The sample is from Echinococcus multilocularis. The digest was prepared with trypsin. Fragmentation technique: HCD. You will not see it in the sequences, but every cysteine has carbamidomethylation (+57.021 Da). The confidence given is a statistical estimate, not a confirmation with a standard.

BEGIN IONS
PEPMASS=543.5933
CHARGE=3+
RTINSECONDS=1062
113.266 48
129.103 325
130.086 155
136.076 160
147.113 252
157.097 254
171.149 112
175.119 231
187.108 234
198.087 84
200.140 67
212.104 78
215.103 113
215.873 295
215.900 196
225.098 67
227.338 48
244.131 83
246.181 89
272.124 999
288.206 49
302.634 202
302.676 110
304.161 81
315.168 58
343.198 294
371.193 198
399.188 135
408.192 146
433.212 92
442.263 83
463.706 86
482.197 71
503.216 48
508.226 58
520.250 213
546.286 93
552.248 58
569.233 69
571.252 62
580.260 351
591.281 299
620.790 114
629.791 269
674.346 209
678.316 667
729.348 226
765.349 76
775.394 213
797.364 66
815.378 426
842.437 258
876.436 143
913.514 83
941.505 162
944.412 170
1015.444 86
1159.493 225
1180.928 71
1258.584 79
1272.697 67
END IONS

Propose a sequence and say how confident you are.
  VGDVVGSAEHSASGSNR, 99%

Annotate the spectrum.
- a2, 129.103
- b2, 157.097
- y1, 175.119
- int DV-CO, 187.108
- int DV, 215.103
- int HS, 225.098
- a3, 244.131
- b3, 272.124
- int VGSA, 315.168
- a4, 343.198
- b4, 371.193
- y8-H2O++, 399.188
- y8++, 408.192
- y4, 433.212
- y9-H2O++, 463.706
- y5-NH3, 503.216
- y10++, 508.226
- y5, 520.250
- y12-H2O++, 571.252
- y12++, 580.260
- y6, 591.281
- y13-H2O++, 620.790
- y13++, 629.791
- y7, 678.316
- y16++, 765.349
- y8-H2O, 797.364
- y8, 815.378
- y9, 944.412
- y10, 1015.444
- y12, 1159.493
- y13, 1258.584
Likely also present: NPTTGALEER, 2+, precursor 544.27. Ions: b2 212.104, y2 304.161, y4 546.286, y6 674.346, y7 775.394, y8 876.436